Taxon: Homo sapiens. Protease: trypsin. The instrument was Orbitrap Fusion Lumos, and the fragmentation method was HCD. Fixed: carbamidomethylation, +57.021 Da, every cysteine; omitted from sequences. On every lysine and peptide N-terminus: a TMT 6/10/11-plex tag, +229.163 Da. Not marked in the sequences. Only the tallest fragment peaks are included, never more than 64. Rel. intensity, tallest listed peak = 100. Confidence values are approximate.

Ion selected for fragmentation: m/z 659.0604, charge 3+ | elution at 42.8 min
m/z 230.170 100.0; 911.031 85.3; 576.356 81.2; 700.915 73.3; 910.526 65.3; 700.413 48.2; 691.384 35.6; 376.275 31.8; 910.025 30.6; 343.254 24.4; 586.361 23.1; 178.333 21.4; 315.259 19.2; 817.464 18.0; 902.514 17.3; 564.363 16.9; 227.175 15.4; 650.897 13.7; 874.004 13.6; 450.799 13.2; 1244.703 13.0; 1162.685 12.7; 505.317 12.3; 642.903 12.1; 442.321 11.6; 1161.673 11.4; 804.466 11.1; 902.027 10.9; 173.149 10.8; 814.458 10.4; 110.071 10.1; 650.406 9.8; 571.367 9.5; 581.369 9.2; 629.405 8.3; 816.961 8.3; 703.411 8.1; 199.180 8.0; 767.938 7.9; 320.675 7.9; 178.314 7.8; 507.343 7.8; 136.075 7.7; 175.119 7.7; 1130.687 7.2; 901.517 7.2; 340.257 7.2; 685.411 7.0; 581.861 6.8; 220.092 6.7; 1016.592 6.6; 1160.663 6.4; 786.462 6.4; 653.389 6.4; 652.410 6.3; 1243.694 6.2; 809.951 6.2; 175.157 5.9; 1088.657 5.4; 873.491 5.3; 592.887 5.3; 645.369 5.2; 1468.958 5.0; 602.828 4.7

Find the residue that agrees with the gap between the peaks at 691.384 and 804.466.
That is a gap of 113.082, so it matches leucine or isoleucine (L/I) (residue mass 113.084).

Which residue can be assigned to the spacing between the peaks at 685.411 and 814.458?
Taking the difference yields 129.047, in agreement with glutamate (E), residue mass 129.043.

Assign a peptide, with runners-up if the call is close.
IVENEKIN[+0.9840]AEK (confidence 99%)

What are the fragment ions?
y1 = 376.275, y2 = 505.317, y3 = 576.356, y4 = 691.384, y5 = 804.466, y6²⁺ = 581.369, y10²⁺ = 816.961, b1 = 343.254, b2 = 442.321, b3 = 571.367, b4 = 685.411, b5 = 814.458, b6²⁺ = 586.361, b7²⁺ = 642.903, b8²⁺ = 700.413, y5-H2O = 786.462, a1 = 315.259, parent-NH3³⁺ = 653.389, whole tag = 230.170, b8²⁺ isotope = 700.915

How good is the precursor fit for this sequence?
Theory gives m/z 659.0608; the error is then -0.6 ppm.